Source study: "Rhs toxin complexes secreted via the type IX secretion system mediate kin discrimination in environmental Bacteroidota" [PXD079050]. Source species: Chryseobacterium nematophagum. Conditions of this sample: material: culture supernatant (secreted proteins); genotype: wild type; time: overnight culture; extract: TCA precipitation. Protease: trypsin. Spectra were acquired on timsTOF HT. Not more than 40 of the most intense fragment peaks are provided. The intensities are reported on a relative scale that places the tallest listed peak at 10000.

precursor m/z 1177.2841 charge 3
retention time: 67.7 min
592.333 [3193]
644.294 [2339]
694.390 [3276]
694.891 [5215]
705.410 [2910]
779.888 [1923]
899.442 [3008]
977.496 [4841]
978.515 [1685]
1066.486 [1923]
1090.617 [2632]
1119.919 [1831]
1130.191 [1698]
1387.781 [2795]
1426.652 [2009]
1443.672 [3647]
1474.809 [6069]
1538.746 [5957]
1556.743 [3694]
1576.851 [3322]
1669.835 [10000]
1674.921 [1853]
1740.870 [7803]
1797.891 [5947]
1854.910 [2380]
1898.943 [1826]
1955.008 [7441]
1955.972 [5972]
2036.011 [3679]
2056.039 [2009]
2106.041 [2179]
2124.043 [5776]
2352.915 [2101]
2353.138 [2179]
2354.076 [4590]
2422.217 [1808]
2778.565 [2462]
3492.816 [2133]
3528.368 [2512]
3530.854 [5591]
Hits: {"GVPPC(cam)NNSQLQFTLLANVTSPTVNSAILSATSVK selected as M+1": 0.85, "another sequence or form": 0.15}
Modified residues: carbamidomethylation on C5 | Theoretical neutral mass: 3527.8294 Da | Intensity explained: 49% | Order taken from the database: G1-T13, V18-T19, P21-V23, N24-I27, S29-K34
Peak annotations: 592.333 [y6] | 694.390 [y14++] | 694.891 [y14++ isotope] | 705.410 [y7] | 1090.617 [y11] | 1387.781 [y14] | 1426.652 [b13-NH3] | 1443.672 [b13] | 1474.809 [y15] | 1538.746 [b14-H2O] | 1556.743 [b14] | 1669.835 [b15] | 1674.921 [y17] | 1740.870 [b16] | 1854.910 [b17] | 2124.043 [b20-H2O] | 2422.217 [b23-NH3]